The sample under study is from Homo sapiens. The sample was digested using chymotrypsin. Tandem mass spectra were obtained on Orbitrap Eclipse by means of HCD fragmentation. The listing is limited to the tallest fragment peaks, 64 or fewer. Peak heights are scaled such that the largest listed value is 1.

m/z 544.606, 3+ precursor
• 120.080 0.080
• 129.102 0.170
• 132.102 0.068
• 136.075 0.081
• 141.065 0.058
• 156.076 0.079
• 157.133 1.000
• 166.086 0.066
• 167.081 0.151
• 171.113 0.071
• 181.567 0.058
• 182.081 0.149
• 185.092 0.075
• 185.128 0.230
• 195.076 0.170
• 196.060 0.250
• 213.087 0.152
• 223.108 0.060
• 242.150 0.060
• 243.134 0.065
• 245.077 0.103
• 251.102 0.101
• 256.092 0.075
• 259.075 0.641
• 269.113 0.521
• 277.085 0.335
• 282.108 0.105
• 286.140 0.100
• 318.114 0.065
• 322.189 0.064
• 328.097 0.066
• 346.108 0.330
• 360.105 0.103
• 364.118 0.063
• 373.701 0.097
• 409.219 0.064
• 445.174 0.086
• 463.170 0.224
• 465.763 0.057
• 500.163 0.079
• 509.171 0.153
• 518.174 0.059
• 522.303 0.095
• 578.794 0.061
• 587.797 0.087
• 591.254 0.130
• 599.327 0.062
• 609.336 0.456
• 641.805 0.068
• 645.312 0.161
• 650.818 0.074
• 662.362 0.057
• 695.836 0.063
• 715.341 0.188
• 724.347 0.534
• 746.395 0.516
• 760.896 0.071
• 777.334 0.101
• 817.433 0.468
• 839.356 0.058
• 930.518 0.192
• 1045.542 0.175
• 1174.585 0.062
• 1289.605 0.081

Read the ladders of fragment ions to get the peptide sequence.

Precursor record: m/z 544.606 | charge 3+ | neutral mass 1630.796 Da.

We read the y series from the C-terminus, starting from water plus a proton (19.018):
y1 166.086: +147.068 = F
y2 322.189: +156.103 = R
y4 522.303: +200.114 = maybe L/I + S, or T + V; order not shown
y5 609.336: +87.033 = S
y6 746.395: +137.059 = H
y7 817.433: +71.038 = A
y8 930.518: +113.085 = L/I
y9 1045.542: +115.024 = D
y10 1174.585: +129.043 = E
y11 1289.605: +115.020 = D
From the final y ion to the full peptide (MH+): 342.20 = maybe R + W; order not shown

With a proton (1.007) as the starting point, the b ladder from the N-terminus reads:
b2 185.128: +184.121 = maybe A + L/I; order not shown
b3 242.150: +57.022 = G

From b 242.150, y 1289.605 and the neutral mass: 101.06 = T

What the steps support is (184.121 Da)GTDEDLAHS(200.114 Da)RF; they leave the rest open. Read L as L or I.

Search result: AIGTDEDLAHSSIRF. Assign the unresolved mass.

The gap of 184.121 is AI, calculated 184.121.
The gap of 200.114 is SI, calculated 200.116.
Its calculated mass is 1630.795 Da, and the precursor gives 1630.796.

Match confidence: 99%
Marked peaks:
166.086  y_1
322.189  y_2
522.303  y_4
609.336  y_5
746.395  y_6
373.701  y_6++
817.433  y_7
409.219  y_7++
930.518  y_8
465.763  y_8++
1045.542  y_9
1174.585  y_10
587.797  y_10++
1289.605  y_11
645.312  y_11++
695.836  y_12++
724.347  y_13++
185.128  b_2
242.150  b_3
578.794  y_10-H2O++
715.341  y_13-H2O++
157.133  a_2
171.113  internal-IG
245.077  internal-DE
360.105  internal-DED
120.080  imm(F)